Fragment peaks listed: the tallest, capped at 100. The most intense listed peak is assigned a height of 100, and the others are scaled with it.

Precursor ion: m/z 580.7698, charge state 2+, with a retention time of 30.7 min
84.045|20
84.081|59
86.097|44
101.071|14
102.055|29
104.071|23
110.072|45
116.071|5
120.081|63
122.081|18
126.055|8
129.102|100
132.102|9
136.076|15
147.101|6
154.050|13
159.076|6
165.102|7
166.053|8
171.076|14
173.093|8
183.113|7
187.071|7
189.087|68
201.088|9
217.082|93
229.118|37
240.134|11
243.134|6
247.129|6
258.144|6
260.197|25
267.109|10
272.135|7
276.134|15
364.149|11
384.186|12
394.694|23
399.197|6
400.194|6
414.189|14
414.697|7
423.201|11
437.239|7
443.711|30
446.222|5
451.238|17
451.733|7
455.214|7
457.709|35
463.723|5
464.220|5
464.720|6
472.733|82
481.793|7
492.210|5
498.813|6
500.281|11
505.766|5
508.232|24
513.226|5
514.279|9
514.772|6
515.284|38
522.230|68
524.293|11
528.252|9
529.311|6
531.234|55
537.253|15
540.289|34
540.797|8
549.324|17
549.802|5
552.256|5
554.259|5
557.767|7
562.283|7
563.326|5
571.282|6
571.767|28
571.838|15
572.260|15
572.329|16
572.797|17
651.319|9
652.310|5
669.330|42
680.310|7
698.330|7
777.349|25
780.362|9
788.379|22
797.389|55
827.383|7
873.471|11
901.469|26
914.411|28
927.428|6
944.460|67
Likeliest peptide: SEFQERHEV (secure, 99%)
Mods: none; Share of listed intensity explained: 52%; Bonds covered: 8 of 8; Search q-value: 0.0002; Taxon: Homo sapiens; Precursor neutral mass: 1159.525 Da; Stretches of unproven order: none
Peak identities:
- 84.045: E-H2O immonium
- 101.071: Q immonium
- 102.055: E immonium
- 110.072: H immonium
- 120.081: F immonium
- 189.087: a2
- 217.082: b2
- 229.118: y2-H2O
- 247.129: y2
- 267.109: int. HE
- 276.134: int. FQ
- 364.149: b3
- 384.186: y3
- 399.197: y6++
- 457.709: b7++
- 463.723: y7-H2O++
- 464.220: y7-NH3++
- 464.720: y7-NH3++ 13C
- 472.733: y7++
- 492.210: b4
- 513.226: b8-H2O++
- 522.230: b8++
- 528.252: y8-H2O++
- 537.253: y8++
- 540.289: y4
- 552.256: int. ERHE
- 571.767: p-H2O++
- 572.260: p-NH3++
- 651.319: y5-H2O
- 652.310: y5-NH3
- 669.330: y5
- 777.349: b6
- 780.362: y6-NH3
- 797.389: y6
- 914.411: b7
- 927.428: y7-NH3
- 944.460: y7

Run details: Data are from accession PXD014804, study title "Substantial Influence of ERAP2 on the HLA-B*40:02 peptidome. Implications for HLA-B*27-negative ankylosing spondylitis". The sample analysed here came from Homo sapiens. Recorded for this sample: strain: HMy2.C1R transfected with HLA-B*40:02; material: B lymphoblastoid cells; extract: HLA class I-bound peptides (W6/32 immunoaffinity, acid elution). The experiment did not involve protease digestion of the sample. How were the spectra acquired? On Q Exactive, using HCD.